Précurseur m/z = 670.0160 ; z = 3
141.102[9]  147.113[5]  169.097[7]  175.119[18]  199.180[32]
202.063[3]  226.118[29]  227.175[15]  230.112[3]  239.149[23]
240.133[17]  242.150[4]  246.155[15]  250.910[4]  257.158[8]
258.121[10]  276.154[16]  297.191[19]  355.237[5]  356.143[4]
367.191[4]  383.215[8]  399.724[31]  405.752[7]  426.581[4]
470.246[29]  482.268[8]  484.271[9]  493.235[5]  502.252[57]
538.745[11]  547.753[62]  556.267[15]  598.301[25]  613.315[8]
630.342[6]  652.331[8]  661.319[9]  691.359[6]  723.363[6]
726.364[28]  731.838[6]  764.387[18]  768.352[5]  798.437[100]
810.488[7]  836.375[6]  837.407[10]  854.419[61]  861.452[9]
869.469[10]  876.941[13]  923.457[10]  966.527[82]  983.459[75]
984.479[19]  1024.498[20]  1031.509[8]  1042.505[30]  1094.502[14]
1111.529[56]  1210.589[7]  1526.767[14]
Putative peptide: KQPQPTSSSTPAPAKPEEK
Reliability: secure, 99%
Mods: none
Calculated monoisotopic mass: 2007.0273 Da
Stretches of unproven order: K1-Q2, P3-Q4, P5-T10, P13-A14, P16-E17
Fragment assignments: y1 (147.113), b3-NH3^2 (169.097), b2-H2O (239.149), b2-NH3 (240.133), b2 (257.158), y2 (276.154), internal PAK (297.191), internal PEE (356.143), y7^2 (399.724), b4 (482.268), y4 (502.252), y5-NH3 (613.315), y5 (630.342), internal PAKPEE (652.331), y7 (798.437), b8-NH3 (837.407), y8 (869.469), b9-H2O (923.457), y9 (966.527), b10-H2O (1024.498), b10 (1042.505), b12 (1210.589), y15 (1526.767)
Another precursor seems to contribute: LLQEQQQSHAR/2 at m/z 669.35, with y1 (175.119), b2 (227.175), y2 (246.155), y3 (383.215), y4 (470.246), b4 (484.271), y5 (598.301), y6 (726.364), y7 (854.419), y8 (983.459)

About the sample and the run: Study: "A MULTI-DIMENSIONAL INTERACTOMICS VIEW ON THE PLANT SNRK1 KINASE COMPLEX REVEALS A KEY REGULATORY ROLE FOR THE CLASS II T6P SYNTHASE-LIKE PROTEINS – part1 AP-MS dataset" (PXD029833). organism=Arabidopsis thaliana. Digestion: trypsin.